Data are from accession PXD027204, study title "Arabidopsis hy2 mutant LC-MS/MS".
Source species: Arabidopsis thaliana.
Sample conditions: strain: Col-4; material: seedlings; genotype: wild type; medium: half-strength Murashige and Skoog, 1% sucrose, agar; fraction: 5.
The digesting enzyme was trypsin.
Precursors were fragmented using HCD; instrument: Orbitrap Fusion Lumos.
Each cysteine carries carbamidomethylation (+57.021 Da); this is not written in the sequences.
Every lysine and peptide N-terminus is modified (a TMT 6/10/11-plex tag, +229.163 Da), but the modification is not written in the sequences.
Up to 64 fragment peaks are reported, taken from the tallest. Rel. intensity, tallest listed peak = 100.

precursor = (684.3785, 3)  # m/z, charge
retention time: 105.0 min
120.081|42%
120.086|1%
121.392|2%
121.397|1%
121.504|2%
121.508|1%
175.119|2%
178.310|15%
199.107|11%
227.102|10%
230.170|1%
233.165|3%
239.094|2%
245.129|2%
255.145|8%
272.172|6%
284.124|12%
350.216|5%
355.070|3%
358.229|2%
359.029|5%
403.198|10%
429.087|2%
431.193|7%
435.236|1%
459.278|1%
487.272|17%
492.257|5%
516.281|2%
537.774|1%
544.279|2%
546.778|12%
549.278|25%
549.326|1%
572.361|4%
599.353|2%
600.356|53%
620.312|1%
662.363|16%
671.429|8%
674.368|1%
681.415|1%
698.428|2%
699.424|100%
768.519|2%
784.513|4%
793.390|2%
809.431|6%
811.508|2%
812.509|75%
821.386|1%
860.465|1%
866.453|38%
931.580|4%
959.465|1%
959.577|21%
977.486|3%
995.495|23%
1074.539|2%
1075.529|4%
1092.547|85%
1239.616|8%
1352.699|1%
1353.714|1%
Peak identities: [(175.119, "y1 +R"), (272.172, "y2 +P"), (435.236, "y3 +Y"), (492.257, "y4 +G"), (549.278, "y5 +G"), (662.363, "y6 +I"), (809.431, "y7 +F"), (866.453, "y8 +G"), (995.495, "y9 +E"), (1092.547, "y10 +P"), (546.778, "y10^2"), (1239.616, "y11 +F"), (620.312, "y11^2"), (1352.699, "y12 +L"), (358.229, "b2 +GA"), (487.272, "b3 +E"), (600.356, "b4 +L"), (699.424, "b5 +V"), (812.509, "b6 +L"), (959.577, "b7 +F"), (255.145, "y2-NH3"), (977.486, "y9-H2O"), (1074.539, "y10-H2O"), (1075.529, "y10-NH3"), (537.774, "y10-H2O^2"), (681.415, "b5-H2O"), (459.278, "a3"), (572.361, "a4"), (671.429, "a5"), (784.513, "a6"), (931.580, "a7"), (199.107, "internal PE-CO"), (227.102, "internal PE"), (245.129, "internal FP"), (284.124, "internal PEG"), (431.193, "internal FPEG"), (544.279, "internal PEGFI"), (120.081, "F immonium"), (230.170, "cleaved tag"), (1353.714, "y12 isotope")]
Shortlist:
#1 GAELVLFPEGFIGGYPR (very strong, 99%)
PTMs: only the fixed ones
Molecular formula: C95[13C]4H148N21[15N]O25
Calculated monoisotopic mass: 2050.1091 Da
Error: +2.2 ppm
Share of listed intensity explained: 90%
Observed mass: 2050.114 Da